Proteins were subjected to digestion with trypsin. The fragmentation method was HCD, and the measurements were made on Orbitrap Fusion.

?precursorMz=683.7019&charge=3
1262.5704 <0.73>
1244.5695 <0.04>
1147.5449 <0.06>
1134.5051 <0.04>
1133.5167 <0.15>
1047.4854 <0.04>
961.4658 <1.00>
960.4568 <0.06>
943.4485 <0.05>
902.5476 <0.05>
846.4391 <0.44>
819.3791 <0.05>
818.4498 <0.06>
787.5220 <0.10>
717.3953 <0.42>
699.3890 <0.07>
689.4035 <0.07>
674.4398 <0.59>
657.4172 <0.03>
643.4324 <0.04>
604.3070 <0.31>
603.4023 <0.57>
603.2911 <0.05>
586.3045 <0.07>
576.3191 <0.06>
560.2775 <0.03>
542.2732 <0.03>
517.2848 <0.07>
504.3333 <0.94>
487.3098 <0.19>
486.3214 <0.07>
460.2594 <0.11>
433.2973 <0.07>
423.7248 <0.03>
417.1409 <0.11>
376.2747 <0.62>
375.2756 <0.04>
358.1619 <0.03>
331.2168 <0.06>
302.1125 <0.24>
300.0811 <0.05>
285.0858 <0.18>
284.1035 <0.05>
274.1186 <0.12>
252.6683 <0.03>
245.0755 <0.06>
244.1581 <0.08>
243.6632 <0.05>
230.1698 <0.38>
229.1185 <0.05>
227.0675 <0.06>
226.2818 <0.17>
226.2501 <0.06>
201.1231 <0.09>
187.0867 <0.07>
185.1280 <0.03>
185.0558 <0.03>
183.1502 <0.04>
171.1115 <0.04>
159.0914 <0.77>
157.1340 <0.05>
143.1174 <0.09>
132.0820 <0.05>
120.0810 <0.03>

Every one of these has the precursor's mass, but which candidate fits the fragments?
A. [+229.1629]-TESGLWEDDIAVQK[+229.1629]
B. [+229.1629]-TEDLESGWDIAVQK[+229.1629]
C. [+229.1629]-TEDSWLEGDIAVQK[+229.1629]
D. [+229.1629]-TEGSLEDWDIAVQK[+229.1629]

Final answer: D, [+229.1629]-TEGSLEDWDIAVQK[+229.1629].

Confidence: very high
Fragment matches:
* 143.1174 = AV-CO internal
* 157.1340 = IA-CO internal
* 159.0914 = immonium W
* 171.1115 = AV internal
* 185.1280 = IA internal
* 201.1231 = SL internal
* 227.0675 = ED-H2O internal
* 229.1185 = DI internal
* 230.1698 = whole tag
* 244.1581 = y2-NH3++
* 245.0755 = ED internal
* 252.6683 = y2++
* 274.1186 = DW-CO internal
* 302.1125 = DW internal
* 331.2168 = b1
* 358.1619 = LED internal
* 376.2747 = y1
* 417.1409 = DWD internal
* 460.2594 = b2
* 486.3214 = y2-H2O
* 487.3098 = y2-NH3
* 504.3333 = y2
* 517.2848 = b3
* 576.3191 = a4
* 586.3045 = b4-H2O
* 603.4023 = y3
* 604.3070 = b4
* 657.4172 = y4-NH3
* 674.4398 = y4
* 689.4035 = a5
* 699.3890 = b5-H2O
* 717.3953 = b5
* 787.5220 = y5
* 846.4391 = b6
* 902.5476 = y6
* 943.4485 = b7-H2O
* 961.4658 = b7
* 1147.5449 = b8
* 1244.5695 = b9-H2O
* 1262.5704 = b9